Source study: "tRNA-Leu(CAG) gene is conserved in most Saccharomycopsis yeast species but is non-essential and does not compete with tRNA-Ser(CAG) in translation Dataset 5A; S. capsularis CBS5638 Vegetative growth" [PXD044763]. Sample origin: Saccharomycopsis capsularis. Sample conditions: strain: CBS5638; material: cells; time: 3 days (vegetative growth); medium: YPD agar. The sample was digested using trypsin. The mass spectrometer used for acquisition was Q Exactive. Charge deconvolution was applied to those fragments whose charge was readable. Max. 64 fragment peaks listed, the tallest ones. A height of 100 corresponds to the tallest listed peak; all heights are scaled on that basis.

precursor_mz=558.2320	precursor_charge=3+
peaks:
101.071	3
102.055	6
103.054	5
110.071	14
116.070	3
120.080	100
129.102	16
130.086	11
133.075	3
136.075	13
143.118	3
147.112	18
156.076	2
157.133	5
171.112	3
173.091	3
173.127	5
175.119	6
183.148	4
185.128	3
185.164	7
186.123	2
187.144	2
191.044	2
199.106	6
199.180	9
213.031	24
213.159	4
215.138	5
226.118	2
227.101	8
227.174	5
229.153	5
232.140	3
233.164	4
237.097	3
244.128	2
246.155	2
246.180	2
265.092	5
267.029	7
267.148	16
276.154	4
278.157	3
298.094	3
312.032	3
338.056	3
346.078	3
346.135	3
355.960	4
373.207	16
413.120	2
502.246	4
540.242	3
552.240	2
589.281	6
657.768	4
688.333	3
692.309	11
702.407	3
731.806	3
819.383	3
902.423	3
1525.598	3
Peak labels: 147.112 y(1) +K | 276.154 y(2) +E | 373.207 y(3) +P | 502.246 y(4) +E | 589.281 y(5) +S | 688.333 y(6) +V | 819.383 y(7) +M | 552.240 y(9)²⁺ +HM[Oxidation] | 1525.598 y(12) +FDC[Carbamidomethyl] | 129.102 y(1)-H2O | 130.086 y(1)-NH3 | 902.423 y(8)-CH4SO | 267.148 a(2) | 199.106 internal EP-CO | 227.101 internal EP | 298.094 internal C[Carbamidomethyl]H | 413.120 internal DC[Carbamidomethyl]H | 102.055 Imm-E | 110.071 Imm-H | 120.080 Imm-F
Best candidate: FFDC[Carbamidomethyl]HM[Oxidation]MVSEPEK
Match probability: 0.90
Alternatives: FFDC[Carbamidomethyl]HMM[Oxidation]VSEPEK (confidence 0.05)
Modifications: carbamidomethylation on C4 and oxidation on M6
Monoisotopic mass: 1671.6731 Da
Precursor mass error: +0.6 ppm
Intensity explained: 55%
Bond coverage: 9 of 12
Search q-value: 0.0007
Residues whose order the peaks leave open: F2-C4, H5-M6